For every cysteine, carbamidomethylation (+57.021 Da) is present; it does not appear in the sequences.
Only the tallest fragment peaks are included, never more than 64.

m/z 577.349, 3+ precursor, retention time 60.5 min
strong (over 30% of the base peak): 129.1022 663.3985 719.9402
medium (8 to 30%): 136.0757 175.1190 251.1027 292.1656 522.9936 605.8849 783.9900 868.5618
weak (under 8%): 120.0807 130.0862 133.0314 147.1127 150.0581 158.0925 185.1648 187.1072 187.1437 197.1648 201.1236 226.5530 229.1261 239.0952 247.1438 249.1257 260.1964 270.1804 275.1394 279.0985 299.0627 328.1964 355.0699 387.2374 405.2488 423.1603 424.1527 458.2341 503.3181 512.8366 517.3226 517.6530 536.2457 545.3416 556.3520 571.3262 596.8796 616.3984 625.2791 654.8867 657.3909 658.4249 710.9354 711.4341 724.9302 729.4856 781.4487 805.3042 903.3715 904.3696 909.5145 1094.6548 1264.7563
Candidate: YKIDVSRPIITVVAR (low, 50%); YKIDVSRPLITVVAR (low, 50%)
Mass alone cannot separate the I and L versions.
Peak assignments (top candidate):
imm. Y	136.0757
y1-NH3	158.0925
y1	175.1190
internal-VS	187.1072
internal-TV	201.1236
internal-VVA	270.1804
b2-NH3	275.1394
b2	292.1656
y3-NH3	328.1964
b3-H2O	387.2374
b3	405.2488
internal-DVSR	458.2341
y9++	512.8366
y14+++	522.9936
y5	545.3416
y10++	556.3520
y11-H2O++	596.8796
y11++	605.8849
y12-NH3++	654.8867
y6	658.4249
y12++	663.3985
y13-H2O++	710.9354
y13-NH3++	711.4341
y13++	719.9402
y14++	783.9900
y8	868.5618

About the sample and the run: Organism(s): Fervidobacterium pennivorans DSM 9078. Proteins were digested with trypsin. Acquired on Orbitrap Exploris 480.